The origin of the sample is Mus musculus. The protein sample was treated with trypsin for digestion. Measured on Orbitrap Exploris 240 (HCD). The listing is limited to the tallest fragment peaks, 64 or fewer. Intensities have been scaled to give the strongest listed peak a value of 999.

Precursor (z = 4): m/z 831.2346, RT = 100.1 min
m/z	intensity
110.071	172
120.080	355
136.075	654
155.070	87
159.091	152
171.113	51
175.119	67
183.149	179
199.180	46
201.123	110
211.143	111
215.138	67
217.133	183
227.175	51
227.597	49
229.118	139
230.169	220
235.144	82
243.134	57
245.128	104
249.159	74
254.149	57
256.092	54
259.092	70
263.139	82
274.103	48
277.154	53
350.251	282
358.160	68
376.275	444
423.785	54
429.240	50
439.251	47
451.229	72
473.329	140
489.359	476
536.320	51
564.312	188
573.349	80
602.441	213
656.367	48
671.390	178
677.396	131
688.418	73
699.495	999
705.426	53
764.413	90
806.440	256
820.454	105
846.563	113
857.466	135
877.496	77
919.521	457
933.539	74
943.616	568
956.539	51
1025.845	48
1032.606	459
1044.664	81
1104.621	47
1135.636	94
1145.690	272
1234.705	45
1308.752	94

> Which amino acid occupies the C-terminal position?
Lysine, written K.

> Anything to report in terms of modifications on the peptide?
Yes. Modification entry: a TMT 6/10/11-plex tag on K27.

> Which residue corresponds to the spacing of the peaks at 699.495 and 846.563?
Difference 147.068, in line with phenylalanine (F) (residue mass 147.068).

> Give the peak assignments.
376.275 y1; 489.359 y2; 602.441 y3; 699.495 y4; 350.251 y4²⁺; 846.563 y5; 423.785 y5²⁺; 943.616 y6; 1044.664 y7; 451.229 b4; 564.312 b5; 677.396 b6; 806.440 b7; 919.521 b8; 1032.606 b9; 1145.690 b10; 573.349 b10²⁺; 1308.752 b11; 536.320 a5; 183.149 int PL-CO; 199.180 int LL-CO; 201.123 int SL; 211.143 int PL; 215.138 int LT; 217.133 int PF-CO; 227.175 int LL; 229.118 int VE; 235.144 int YV-CO; 243.134 int LE; 245.128 int PF; 249.159 int LY-CO; 256.092 int DAS-H2O; 259.092 int EE; 263.139 int YV; 274.103 int DAS; 277.154 int LY; 358.160 int VEE; 110.071 imm. H; 120.080 imm. F; 136.075 imm. Y; 230.169 intact tag

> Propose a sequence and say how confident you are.
VDVHLLELLLYVEELDASLLTPFPLLK[TMT6plex] (99%)

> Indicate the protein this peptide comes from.
Glutathione S-transferase A2 (Gsta2, P10648), residues 156 to 182.